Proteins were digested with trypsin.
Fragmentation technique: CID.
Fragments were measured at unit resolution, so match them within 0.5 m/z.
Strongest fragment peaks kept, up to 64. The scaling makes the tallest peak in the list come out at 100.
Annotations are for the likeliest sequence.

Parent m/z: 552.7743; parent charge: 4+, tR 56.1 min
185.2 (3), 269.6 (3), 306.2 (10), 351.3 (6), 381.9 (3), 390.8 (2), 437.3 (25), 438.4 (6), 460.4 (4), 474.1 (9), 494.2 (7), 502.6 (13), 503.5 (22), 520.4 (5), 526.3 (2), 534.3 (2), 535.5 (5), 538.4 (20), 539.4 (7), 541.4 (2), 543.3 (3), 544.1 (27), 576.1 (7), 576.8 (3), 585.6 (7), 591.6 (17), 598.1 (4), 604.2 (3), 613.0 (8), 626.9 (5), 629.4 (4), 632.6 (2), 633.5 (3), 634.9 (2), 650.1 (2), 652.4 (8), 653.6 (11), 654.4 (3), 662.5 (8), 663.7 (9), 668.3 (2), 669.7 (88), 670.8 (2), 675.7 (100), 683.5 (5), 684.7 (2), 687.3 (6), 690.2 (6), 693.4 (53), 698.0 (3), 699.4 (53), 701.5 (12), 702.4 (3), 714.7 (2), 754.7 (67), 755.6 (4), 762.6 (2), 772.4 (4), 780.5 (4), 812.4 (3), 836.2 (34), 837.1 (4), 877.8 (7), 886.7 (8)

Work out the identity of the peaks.
y2 +MR 306.2, y3 +M 437.3, y4 +T 538.4, y5 +Y 701.5, y10(2+) 613.0, y11(2+) +V 662.5, y18(3+) 675.7, y19(3+) +A 699.4, b2 +IA 185.2, b8 772.4, b13(2+) 633.5, b14(2+) +L 690.2, b15(2+) +E 754.7, b15(3+) 503.5, b16(2+) +Y 836.2, b17(2+) +T 886.7, b17(3+) 591.6, y6-H2O 812.4, y11-H2O(2+) 653.6, y3 13C 438.4, y4 13C 539.4, y5 13C 702.4

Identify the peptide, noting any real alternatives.
IAGASEKDIVHSGLEYTMMR [high, 99%]

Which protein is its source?
glutamate dehydrogenase [NAD(P)(+)] (CGI_10017227, K1QRQ2), residues 481 to 500; the same sequence is also encoded elsewhere (other genes: 6).

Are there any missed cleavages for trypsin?
The sequence shows 1: after K7.

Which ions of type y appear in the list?
y2, y3, y4, y5, y10, y11, y18 and y19.

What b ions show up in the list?
b2, b8, b13, b14, b15, b16 and b17.